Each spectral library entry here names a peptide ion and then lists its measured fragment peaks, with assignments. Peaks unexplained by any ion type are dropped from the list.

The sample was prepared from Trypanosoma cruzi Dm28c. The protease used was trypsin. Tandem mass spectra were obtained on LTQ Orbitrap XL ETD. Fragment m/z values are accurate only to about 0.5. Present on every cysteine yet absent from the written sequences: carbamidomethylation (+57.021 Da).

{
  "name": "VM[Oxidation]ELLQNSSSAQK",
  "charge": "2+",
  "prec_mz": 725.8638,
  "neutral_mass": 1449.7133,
  "peaks": [[376.2, 21.1, "b3"], [433.2, 22.6, "y4"], [461.2, 18.8, "a4"], [489.2, 25.8, "b4"], [520.3, 30.4, "y5"], [574.3, 23.9, "a5"], [584.3, 13.4, "b5-H2O"], [602.3, 40.5, "b5"], [603.3, 15.9, "b5 M+1"], [607.3, 41.2, "y6"], [849.3, 100.0, "y8"], [850.3, 27.4, "y8 M+1"], [962.5, 66.8, "y9"], [963.5, 29.5, "y9 M+1"], [1075.6, 22.0, "y10"], [1204.6, 53.2, "y11"], [1205.6, 25.0, "y11 M+1"]]
}
Chance of being right: 0.99

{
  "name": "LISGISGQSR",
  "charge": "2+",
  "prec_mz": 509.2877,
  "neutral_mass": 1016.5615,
  "peaks": [[175.1, 1.8, "y1"], [199.1, 16.6, "a2"], [227.1, 15.1, "b2"], [262.1, 2.4, "y2"], [314.2, 7.2, "b3"], [371.2, 10.6, "b4"], [390.2, 2.2, "y3"], [396.2, 8.5, "y8 2+"], [447.2, 22.3, "y4"], [448.3, 6.2, "y4 M+1"], [456.3, 12.7, "a5"], [466.3, 10.0, "b5-H2O"], [484.3, 10.2, "b5"], [485.4, 3.4, "b5 M+1"], [534.2, 58.5, "y5"], [535.3, 7.6, "y5 M+1"], [553.3, 4.4, "b6-H2O"], [571.3, 10.4, "b6"], [572.3, 3.3, "b6 M+1"], [647.4, 9.8, "y6"], [648.3, 2.8, "y6 M+1"], [704.4, 13.9, "y7"], [705.3, 3.0, "y7 M+1"], [756.4, 2.8, "b8"], [791.4, 100.0, "y8"], [792.4, 24.2, "y8 M+1"]]
}
Chance of being right: 0.99

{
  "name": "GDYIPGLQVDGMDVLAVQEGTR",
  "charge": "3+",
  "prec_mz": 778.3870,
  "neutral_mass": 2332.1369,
  "peaks": [[333.3, 2.7, "y3"], [336.1, 8.1, "b3"], [449.2, 9.9, "b4"], [450.3, 1.6, "b4 M+1"], [462.4, 3.3, "y4"], [590.2, 8.1, "y5"], [591.3, 2.8, "y5 M+1"], [689.3, 11.2, "y6"], [690.3, 2.2, "y6 M+1"], [716.4, 6.8, "b7"], [717.5, 3.7, "b7 M+1"], [730.8, 2.9, "b14 2+"], [743.4, 4.1, "y7-NH3"], [744.4, 2.2, "y7-NH3 M+1"], [809.6, 7.5, "y15 2+"], [823.0, 6.3, "b16 2+"], [844.5, 3.3, "b8"], [894.5, 2.3, "y17 2+"], [934.2, 17.9, "y18-H2O 2+"], [943.2, 100.0, "y18 2+"], [999.8, 3.6, "y19 2+"], [1058.6, 2.5, "b10"], [1460.8, 2.1, "b14"]]
}
Chance of being right: 0.99

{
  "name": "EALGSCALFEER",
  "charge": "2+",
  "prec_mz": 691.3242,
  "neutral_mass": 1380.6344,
  "peaks": [[304.1, 18.4, "y2"], [353.3, 7.2, "b4-H2O"], [433.2, 45.1, "y3"], [434.2, 8.2, "y3 M+1"], [440.2, 14.8, "b5-H2O"], [580.3, 100.0, "y4"], [581.3, 32.0, "y4 M+1"], [582.4, 40.9, "y10-H2O 2+"], [591.5, 75.5, "y10 2+"], [764.4, 34.6, "y6"], [765.4, 18.9, "y6 M+1"], [784.3, 25.5, "b8-H2O"], [785.4, 6.7, "b8-H2O M+1"], [802.4, 12.7, "b8"], [924.4, 36.9, "y7"], [925.5, 15.7, "y7 M+1"], [931.3, 11.3, "b9-H2O"], [949.4, 8.6, "b9"], [1011.4, 22.0, "y8"], [1012.5, 11.7, "y8 M+1"], [1068.4, 39.4, "y9"], [1069.4, 24.1, "y9 M+1"]]
}
Chance of being right: 0.99

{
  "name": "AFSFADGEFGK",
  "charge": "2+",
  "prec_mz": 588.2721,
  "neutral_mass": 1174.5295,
  "peaks": [[191.1, 10.9, "a2"], [219.1, 17.8, "b2"], [288.1, 16.6, "b3-H2O"], [306.2, 13.7, "b3"], [351.2, 12.9, "y3"], [435.2, 15.3, "b4-H2O"], [470.3, 100.0, "y9-H2O 2+"], [479.3, 20.2, "y9 2+"], [496.2, 5.7, "a5"], [524.2, 12.4, "b5"], [537.3, 25.9, "y5"], [538.3, 10.6, "y5 M+1"], [639.3, 16.2, "b6"], [652.3, 46.9, "y6"], [653.3, 15.3, "y6 M+1"], [723.3, 70.7, "y7"], [724.3, 21.7, "y7 M+1"], [807.3, 5.5, "b8-H2O"], [825.2, 7.3, "b8"], [870.4, 27.7, "y8"], [871.4, 11.5, "y8 M+1"], [939.4, 6.0, "y9-H2O"], [957.4, 96.9, "y9"], [958.4, 36.2, "y9 M+1"], [972.4, 6.1, "b9"]]
}
Chance of being right: 0.99

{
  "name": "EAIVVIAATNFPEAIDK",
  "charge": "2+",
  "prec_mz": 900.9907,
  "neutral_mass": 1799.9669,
  "peaks": [[262.2, 9.7, "y2"], [375.3, 12.9, "y3"], [413.3, 16.2, "b4"], [484.4, 14.0, "a5"], [512.4, 22.6, "b5"], [597.5, 10.5, "a6"], [625.4, 25.7, "b6"], [654.3, 17.4, "y6-H2O"], [668.5, 10.1, "a7"], [672.4, 100.0, "y6"], [673.5, 27.3, "y6 M+1"], [696.4, 31.6, "b7"], [697.4, 12.6, "b7 M+1"], [767.5, 34.8, "b8"], [768.5, 18.4, "b8 M+1"], [819.5, 78.1, "y7"], [820.6, 50.2, "y7 M+1"], [933.5, 63.2, "y8"], [934.5, 33.3, "y8 M+1"], [982.6, 15.8, "b10"], [1034.4, 60.9, "y9"], [1035.5, 41.7, "y9 M+1"], [1105.6, 52.7, "y10"], [1111.7, 16.7, "b11-H2O"], [1129.6, 66.9, "b11"], [1130.6, 50.1, "b11 M+1"], [1158.6, 18.4, "y11-H2O"], [1176.6, 35.9, "y11"], [1177.6, 24.2, "y11 M+1"], [1289.8, 22.7, "y12"], [1290.7, 16.2, "y12 M+1"], [1522.8, 9.7, "b15-NH3"], [1539.8, 44.9, "b15"], [1540.9, 42.6, "b15 M+1"]]
}
Chance of being right: 0.99